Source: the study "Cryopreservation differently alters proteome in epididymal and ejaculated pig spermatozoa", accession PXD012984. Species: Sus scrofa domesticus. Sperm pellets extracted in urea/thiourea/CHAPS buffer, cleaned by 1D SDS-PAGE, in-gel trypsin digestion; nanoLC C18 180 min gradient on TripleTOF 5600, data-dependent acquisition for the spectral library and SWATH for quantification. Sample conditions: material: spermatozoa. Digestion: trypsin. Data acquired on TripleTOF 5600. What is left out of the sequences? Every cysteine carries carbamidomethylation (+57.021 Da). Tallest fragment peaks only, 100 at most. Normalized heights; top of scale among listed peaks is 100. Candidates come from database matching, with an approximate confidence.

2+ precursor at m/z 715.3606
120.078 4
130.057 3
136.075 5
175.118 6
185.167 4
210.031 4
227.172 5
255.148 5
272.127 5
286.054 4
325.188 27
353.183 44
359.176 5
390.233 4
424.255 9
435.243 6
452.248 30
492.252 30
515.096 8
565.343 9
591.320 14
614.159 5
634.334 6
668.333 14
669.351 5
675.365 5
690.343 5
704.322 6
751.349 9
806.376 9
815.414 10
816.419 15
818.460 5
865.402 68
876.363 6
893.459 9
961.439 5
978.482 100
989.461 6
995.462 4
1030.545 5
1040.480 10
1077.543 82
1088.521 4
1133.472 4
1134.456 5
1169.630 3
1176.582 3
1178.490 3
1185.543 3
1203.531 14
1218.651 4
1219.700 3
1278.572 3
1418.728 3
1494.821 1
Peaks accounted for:
978.48,y8
1077.54,y9
865.40,y7
353.18,b4
452.25,b5
492.25,y4
325.19,a4
591.32,y5
565.34,b6
751.35,y6
424.26,a5
175.12,y1
435.24,y3
961.44,y8-NH3
136.08,Y immonium
Ranked matches:
1) [Gln->pyro-Glu]-QAAVVLNCVGPYR: fairly confident, 90%
Backbone bonds with an ion: 8 of 12
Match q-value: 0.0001
Residues whose order the peaks leave open: Q1-V4, P11-Y12